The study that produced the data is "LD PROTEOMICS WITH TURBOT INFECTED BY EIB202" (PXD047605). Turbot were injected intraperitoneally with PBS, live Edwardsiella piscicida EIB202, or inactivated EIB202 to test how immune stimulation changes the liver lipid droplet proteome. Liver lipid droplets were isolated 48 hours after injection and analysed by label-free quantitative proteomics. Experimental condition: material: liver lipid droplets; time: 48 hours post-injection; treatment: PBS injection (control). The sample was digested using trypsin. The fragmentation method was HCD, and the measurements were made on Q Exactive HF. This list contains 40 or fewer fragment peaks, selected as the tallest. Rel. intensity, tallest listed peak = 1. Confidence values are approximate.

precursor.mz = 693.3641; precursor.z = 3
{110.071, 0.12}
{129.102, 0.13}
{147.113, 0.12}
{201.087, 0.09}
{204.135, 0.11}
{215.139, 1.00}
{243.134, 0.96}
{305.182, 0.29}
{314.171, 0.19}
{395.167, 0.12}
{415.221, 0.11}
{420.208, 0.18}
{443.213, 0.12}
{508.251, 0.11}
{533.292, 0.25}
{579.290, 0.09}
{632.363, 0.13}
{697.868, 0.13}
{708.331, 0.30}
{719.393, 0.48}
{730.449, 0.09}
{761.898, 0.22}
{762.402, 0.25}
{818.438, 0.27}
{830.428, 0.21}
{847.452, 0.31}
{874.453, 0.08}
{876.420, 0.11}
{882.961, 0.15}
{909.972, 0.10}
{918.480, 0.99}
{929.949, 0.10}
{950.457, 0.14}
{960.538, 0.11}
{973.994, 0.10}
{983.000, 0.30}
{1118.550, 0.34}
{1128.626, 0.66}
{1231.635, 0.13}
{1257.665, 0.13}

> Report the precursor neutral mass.
Evaluating 3 × (m/z − 1.00728) gives 2077.070 Da.

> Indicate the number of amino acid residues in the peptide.
Peptide length = 20 residues.

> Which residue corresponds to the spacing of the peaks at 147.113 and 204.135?
Peak-to-peak difference 57.022; matches glycine (G), residue mass 57.021.

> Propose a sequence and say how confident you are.
LEAELGAHEPAIQSVLDTGK (prob. 99%)

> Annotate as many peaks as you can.
mz,ion
147.113,y1
204.135,y2
305.182,y3
420.208,y4
533.292,y5
632.363,y6
719.393,y7
847.452,y8
960.538,y9
1128.626,y11
1257.665,y12
697.868,y13^2
761.898,y15^2
818.438,y16^2
882.961,y17^2
918.480,y18^2
983.000,y19^2
243.134,b2
314.171,b3
443.213,b4
950.457,b9
1118.550,b11
1231.635,b12
129.102,y1-H2O
830.428,y8-NH3
415.221,y8-H2O^2
874.453,y17-NH3^2
909.972,y18-NH3^2
973.994,y19-H2O^2
215.139,a2
201.087,internal-EA
395.167,internal-GAHE
110.071,Imm-H
762.402,y15^2+i